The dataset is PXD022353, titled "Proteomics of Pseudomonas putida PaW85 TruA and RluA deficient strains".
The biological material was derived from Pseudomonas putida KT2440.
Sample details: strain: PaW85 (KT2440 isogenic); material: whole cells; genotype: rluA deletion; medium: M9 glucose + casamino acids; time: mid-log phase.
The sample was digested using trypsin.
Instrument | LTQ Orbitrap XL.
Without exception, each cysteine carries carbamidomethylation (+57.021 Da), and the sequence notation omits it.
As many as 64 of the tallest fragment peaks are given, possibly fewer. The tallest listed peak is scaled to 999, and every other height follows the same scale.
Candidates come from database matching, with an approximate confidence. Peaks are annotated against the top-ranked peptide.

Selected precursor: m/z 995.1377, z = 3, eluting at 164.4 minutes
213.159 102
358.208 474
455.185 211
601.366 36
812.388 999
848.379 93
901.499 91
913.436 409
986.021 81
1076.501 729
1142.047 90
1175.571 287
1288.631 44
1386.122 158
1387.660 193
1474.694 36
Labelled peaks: 358.208 y3 +PNK, 812.388 y8, 913.436 y9 +T, 1076.501 y10 +Y, 1175.571 y11 +V, 1288.631 y12 +L, 1474.694 y14 +DA, 1142.047 y21(2+), 1386.122 y26(2+), 213.159 b2 +VL, 848.379 b16(2+), 455.185 DNPQ internal
Peptide call: VLDGSDNPQEFHAVDALVYTPGNADPNK (90%)
Calculated monoisotopic mass: 2982.3995 Da | Bonds covered: 9 of 27 | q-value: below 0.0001 | Organism: Pseudomonas putida | Measured neutral mass: 2982.391 Da